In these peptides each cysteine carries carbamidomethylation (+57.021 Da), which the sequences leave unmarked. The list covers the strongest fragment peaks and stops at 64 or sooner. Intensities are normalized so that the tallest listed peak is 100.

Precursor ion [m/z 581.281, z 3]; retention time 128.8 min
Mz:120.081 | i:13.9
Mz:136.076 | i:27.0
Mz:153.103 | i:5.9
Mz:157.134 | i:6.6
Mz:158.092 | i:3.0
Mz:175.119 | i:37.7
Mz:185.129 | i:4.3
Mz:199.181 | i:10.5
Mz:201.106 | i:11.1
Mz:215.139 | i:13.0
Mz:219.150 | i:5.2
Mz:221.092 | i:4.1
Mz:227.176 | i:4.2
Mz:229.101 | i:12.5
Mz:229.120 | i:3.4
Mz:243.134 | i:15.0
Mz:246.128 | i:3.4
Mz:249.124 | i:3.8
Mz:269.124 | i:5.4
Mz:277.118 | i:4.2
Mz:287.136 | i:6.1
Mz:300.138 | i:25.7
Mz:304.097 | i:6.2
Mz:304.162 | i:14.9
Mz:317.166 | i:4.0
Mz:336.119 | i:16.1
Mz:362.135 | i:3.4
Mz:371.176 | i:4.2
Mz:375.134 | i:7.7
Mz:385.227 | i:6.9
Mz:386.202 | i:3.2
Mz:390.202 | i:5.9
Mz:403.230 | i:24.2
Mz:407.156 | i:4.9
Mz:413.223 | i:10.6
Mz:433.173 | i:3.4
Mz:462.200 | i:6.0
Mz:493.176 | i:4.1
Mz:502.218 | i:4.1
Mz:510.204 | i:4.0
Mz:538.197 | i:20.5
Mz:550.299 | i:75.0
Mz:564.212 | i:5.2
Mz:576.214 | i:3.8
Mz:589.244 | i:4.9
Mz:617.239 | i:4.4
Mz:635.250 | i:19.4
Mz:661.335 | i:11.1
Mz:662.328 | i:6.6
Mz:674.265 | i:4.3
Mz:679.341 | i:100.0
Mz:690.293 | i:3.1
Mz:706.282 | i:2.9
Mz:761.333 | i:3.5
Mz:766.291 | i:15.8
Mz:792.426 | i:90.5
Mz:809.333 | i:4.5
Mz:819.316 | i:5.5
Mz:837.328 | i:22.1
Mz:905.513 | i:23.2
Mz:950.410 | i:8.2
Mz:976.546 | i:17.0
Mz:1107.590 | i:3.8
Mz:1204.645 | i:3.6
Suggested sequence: YGDMAPMAIIEFVER (very high, 99%)
Calculated monoisotopic mass: 1740.8215 Da
Share of listed intensity explained: 89%
Backbone bonds with an ion: 12 of 14
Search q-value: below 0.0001
Taxon: Paracoccus denitrificans
Precursor neutral mass: 1740.821 Da
Order taken from the database: Y1-G2, M4-A5
Ions assigned: 120.081 [imm(F)], 136.076 [imm(Y)], 157.134 [int. AI-CO], 158.092 [y1-NH3], 175.119 [y1], 185.129 [int. AI], 199.181 [int. II-CO], 201.106 [int. PM-CO], 215.139 [int. IE-CO], 221.092 [b2], 227.176 [int. II], 229.101 [int. PM], 229.120 [int. VE], 243.134 [int. IE], 249.124 [int. EF-CO], 277.118 [int. EF], 287.136 [y2-NH3], 300.138 [int. MAP], 304.097 [int. GDM], 304.162 [y2], 336.119 [b3], 371.176 [int. APMA], 375.134 [int. GDMA], 386.202 [y3-NH3], 390.202 [int. IEF], 403.230 [y3], 413.223 [int. PMAI], 510.204 [a5], 538.197 [b5], 550.299 [y4], 617.239 [b6-H2O], 635.250 [b6], 661.335 [y5-H2O], 679.341 [y5], 766.291 [b7], 792.426 [y6], 809.333 [a8], 819.316 [b8-H2O], 837.328 [b8], 905.513 [y7], 950.410 [b9], 976.546 [y8], 1107.590 [y9], 1204.645 [y10]

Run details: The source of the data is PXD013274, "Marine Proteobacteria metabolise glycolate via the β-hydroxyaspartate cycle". Sample origin: Paracoccus denitrificans PD1222. Experimental condition: strain: PD1222; material: cells; time: mid-exponential phase; extract: SDS lysate, tryptic peptides (SP3). Protease for the digest: trypsin. Instrument = Q Exactive.